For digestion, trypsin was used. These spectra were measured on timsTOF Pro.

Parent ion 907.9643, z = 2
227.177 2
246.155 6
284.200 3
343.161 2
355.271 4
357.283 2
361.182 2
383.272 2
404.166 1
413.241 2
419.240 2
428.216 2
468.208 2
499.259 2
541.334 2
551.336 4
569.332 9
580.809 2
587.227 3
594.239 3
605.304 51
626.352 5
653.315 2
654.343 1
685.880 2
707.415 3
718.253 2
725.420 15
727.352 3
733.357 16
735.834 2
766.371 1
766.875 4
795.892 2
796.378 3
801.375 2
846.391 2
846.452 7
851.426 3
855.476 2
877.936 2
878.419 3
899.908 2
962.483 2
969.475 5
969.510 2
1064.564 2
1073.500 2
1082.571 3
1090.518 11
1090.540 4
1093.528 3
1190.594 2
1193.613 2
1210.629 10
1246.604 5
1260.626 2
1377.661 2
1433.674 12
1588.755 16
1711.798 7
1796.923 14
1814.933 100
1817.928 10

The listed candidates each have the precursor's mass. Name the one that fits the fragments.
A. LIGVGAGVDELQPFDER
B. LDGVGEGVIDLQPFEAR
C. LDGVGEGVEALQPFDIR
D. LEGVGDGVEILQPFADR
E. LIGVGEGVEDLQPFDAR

Option: E; peptide: LIGVGEGVEDLQPFDAR. Count the b and y ions that match: 6 for A, 3 for B, 2 for C, 9 for D and 19 for E.

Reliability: confident, 99%
Peaks accounted for: 227.177 (b2), 246.155 (y2), 284.200 (b3), 343.161 (int. GVGE), 355.271 (a4), 361.182 (y3), 383.272 (b4), 541.334 (a6), 569.332 (b6), 605.304 (y5), 626.352 (b7), 707.415 (b8-H2O), 725.420 (b8), 733.357 (y6), 766.371 (y14²⁺), 846.452 (y7), 851.426 (y16²⁺), 969.475 (b10), 1064.564 (b11-H2O), 1073.500 (y9-NH3), 1082.571 (b11), 1090.518 (y9), 1193.613 (b12-NH3), 1210.629 (b12), 1246.604 (y11), 1588.755 (y15), 1814.933 (parent)